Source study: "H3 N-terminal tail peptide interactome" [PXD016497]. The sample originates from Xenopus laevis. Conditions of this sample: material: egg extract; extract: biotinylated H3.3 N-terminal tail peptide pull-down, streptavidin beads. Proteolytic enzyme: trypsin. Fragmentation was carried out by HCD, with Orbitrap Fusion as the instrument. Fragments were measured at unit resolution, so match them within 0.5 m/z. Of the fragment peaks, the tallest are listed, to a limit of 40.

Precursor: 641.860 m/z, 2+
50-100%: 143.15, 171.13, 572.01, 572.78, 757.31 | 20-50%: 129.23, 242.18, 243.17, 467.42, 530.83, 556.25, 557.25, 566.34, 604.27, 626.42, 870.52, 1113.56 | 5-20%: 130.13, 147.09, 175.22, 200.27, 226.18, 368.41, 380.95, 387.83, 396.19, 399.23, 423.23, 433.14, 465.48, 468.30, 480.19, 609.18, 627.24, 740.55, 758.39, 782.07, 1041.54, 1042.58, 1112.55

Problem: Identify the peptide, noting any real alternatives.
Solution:
1. AVAGNISNPALQK (confidence 99%)

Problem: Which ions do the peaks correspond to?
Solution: 143.15 [a2], 147.09 [y1], 171.13 [b2], 242.18 [b3], 396.19 [b5-NH3], 556.25 [y5], 757.31 [y7], 758.39 [y7 13C], 870.52 [y8], 1041.54 [y10], 1042.58 [y10 13C], 1112.55 [y11]

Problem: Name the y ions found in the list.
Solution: y1, y5, y7, y8, y10 and y11.

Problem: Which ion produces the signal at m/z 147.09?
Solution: The ion y1 accounts for m/z 147.09: the last residue (K), charge 1+.